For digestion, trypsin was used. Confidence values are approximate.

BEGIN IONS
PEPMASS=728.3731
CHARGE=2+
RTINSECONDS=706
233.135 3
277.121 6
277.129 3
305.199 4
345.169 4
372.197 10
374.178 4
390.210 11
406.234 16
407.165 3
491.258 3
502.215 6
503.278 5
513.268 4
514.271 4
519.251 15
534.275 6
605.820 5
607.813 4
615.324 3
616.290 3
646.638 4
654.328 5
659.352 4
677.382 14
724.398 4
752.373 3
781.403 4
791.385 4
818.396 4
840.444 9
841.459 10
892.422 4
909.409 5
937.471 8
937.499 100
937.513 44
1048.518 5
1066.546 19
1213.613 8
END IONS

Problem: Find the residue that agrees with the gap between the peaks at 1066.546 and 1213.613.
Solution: The residue matching the gap of 147.067 is phenylalanine (F), residue mass 147.068.

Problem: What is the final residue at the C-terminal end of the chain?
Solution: Lysine, K.

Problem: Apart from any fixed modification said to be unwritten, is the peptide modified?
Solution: No, none to report.

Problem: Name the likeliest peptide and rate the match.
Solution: ELFEPYGTITSAK
ID confidence: 99%

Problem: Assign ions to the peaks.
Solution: 406.234 y(4), 677.382 y(7) +GTI, 840.444 y(8) +Y, 937.499 y(9) +P, 1066.546 y(10) +E, 1213.613 y(11) +F, 390.210 b(3) +ELF, 519.251 b(4) +E, 616.290 b(5) +P, 1048.518 y(10)-H2O, 372.197 b(3)-H2O, 277.121 internal FE

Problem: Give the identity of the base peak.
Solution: The ion at m/z 937.499 is y(9), corresponding to the last 9 residues (PYGTITSAK), charge 1+.

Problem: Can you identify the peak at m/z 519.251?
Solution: The signal at m/z 519.251 is annotated b(4): the first 4 residues (ELFE), charge 1+.

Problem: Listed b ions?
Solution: b3, b4 and b5.

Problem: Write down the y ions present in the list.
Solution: y4, y7, y8, y9, y10 and y11.